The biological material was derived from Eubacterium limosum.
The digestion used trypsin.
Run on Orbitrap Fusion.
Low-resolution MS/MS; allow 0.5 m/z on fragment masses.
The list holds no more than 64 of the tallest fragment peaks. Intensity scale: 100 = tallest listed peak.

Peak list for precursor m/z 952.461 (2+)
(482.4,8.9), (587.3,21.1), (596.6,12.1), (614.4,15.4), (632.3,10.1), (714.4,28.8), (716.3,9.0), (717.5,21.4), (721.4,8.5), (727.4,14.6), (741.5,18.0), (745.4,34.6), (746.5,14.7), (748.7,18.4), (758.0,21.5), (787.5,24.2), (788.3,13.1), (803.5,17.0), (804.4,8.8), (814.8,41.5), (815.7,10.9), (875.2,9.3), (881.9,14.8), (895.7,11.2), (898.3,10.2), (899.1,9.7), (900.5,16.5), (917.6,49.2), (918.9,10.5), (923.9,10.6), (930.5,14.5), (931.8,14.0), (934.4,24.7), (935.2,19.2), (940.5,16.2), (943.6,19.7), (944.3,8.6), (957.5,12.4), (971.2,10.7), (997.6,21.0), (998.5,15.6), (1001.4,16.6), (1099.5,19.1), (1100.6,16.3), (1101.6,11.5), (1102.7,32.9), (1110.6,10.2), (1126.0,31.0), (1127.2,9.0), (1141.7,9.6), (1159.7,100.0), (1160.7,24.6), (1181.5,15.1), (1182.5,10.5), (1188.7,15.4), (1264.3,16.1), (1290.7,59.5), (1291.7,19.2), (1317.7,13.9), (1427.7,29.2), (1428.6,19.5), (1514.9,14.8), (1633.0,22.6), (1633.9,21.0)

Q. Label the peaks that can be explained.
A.
* 587.3 = y5
* 716.3 = y6 +E
* 787.5 = y7 +A
* 900.5 = y8 +L
* 1001.4 = y9 +T
* 1102.7 = y10 +T
* 1159.7 = y11 +G
* 1290.7 = y12 +M
* 1427.7 = y13 +H
* 714.4 = y13++
* 1514.9 = y14 +S
* 758.0 = y14++
* 814.8 = y15++ +L
* 614.4 = b5
* 745.4 = b6 +M
* 1188.7 = b11
* 1317.7 = b12 +E
* 1633.0 = b15 +GEE
* 1141.7 = y11-H2O
* 727.4 = b6-H2O
* 717.5 = a6
* 943.6 = precursor-H2O++
* 746.5 = b6 13C
* 788.3 = y7 13C
* 1160.7 = y11 13C
* 1291.7 = y12 13C
* 1428.6 = y13 13C
* 1633.9 = b15 13C

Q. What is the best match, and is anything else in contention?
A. IYLSHMGTTLAEGEEPR
Estimated confidence: 99%
Close rivals: none

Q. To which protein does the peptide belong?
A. Secondary thiamine-phosphate synthase enzyme YjbQ (B2M23_00690, A0AAC9W1R0), residues 124 to 140; the same sequence is also encoded elsewhere (other genes: 1).

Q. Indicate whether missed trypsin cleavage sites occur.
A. None.

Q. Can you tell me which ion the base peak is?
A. That's y11 at m/z 1159.7, in other words the last 11 residues (GTTLAEGEEPR), charge 1+.